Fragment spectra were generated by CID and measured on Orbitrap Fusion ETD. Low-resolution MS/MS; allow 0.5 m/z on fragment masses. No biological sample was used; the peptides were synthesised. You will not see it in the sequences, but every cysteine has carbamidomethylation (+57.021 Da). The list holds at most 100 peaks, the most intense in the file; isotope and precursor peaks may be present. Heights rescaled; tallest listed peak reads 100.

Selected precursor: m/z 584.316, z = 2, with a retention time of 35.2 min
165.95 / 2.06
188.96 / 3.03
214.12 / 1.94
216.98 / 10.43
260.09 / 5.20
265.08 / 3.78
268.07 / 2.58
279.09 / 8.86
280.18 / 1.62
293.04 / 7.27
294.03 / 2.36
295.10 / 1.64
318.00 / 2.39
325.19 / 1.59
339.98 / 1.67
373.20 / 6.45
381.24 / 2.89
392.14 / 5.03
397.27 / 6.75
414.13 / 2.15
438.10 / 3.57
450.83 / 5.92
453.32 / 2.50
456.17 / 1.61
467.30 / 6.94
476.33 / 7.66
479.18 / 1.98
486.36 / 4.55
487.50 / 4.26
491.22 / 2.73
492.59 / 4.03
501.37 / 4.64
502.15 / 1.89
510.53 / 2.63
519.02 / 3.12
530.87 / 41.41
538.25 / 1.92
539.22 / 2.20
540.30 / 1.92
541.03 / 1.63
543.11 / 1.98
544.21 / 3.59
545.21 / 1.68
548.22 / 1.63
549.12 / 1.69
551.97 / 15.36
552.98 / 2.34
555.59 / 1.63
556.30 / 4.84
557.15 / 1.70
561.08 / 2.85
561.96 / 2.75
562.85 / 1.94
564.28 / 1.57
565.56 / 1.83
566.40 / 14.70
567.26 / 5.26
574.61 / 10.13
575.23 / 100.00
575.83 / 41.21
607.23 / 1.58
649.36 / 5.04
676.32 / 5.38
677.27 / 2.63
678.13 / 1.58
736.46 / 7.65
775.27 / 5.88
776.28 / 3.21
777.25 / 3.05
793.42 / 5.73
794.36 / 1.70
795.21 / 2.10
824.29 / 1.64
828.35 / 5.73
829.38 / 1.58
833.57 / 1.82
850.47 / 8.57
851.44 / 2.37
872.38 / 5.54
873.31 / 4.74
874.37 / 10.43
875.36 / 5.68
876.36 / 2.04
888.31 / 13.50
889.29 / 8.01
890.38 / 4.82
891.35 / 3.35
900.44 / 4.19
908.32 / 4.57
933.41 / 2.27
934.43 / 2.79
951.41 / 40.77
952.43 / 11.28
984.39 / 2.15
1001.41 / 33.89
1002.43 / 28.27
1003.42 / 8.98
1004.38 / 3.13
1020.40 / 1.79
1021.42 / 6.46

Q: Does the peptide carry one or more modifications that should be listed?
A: None.

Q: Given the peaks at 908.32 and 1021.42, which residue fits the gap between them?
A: The gap equals 113.10 and corresponds to leucine or isoleucine (L/I), which has a residue mass of 113.08.

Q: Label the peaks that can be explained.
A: a2 = 188.96 | b2 = 216.98 | y2 = 260.09 | b3 = 318.00 | y3 = 373.20 | b4-H2O = 414.13 | y4 = 486.36 | parent-H2O++ = 575.23 | y5 = 649.36 | y6 = 736.46 | b7 = 795.21 | y7 = 850.47 | y7 iso1 = 851.44 | b8 = 908.32 | y8-H2O = 933.41 | y8-NH3 = 934.43 | y8 = 951.41 | y8 iso1 = 952.43 | b9 = 1021.42

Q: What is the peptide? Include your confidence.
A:
1) SETNSYLLLK, 99%